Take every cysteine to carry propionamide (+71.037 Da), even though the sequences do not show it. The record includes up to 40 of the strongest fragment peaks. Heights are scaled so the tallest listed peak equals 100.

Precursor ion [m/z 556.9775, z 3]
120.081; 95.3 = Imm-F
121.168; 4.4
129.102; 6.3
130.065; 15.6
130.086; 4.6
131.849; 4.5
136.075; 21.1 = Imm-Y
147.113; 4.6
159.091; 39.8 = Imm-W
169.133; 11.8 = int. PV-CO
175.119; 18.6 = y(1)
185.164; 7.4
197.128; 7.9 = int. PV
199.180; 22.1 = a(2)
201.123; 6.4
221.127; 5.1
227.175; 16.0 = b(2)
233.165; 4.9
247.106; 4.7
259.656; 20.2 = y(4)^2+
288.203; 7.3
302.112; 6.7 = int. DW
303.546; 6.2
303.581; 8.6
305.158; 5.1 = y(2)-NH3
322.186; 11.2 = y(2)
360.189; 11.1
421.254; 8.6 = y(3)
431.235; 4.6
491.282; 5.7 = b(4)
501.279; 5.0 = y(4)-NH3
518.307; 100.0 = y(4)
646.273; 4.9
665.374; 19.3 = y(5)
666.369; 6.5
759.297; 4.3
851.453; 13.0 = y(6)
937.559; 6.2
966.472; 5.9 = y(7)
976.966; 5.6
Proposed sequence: ILYTLVDWFPVFR
Estimated confidence: 99%
Next best: n/a
Molecular formula: C85H121N17O18
Theoretical neutral mass: 1667.9076 Da
Matched intensity: 76%
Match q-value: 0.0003
Residues whose order the peaks leave open: Y3-T4, L5-V6

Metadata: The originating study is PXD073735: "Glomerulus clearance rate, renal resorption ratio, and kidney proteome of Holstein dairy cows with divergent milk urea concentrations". Taxon: Bos taurus. Recorded for this sample: strain: German Holstein; material: kidney cortex and medulla; medium: total mixed ration, 15% crude protein. Proteins were subjected to digestion with trypsin. Mass spectrometer used: Q Exactive HF.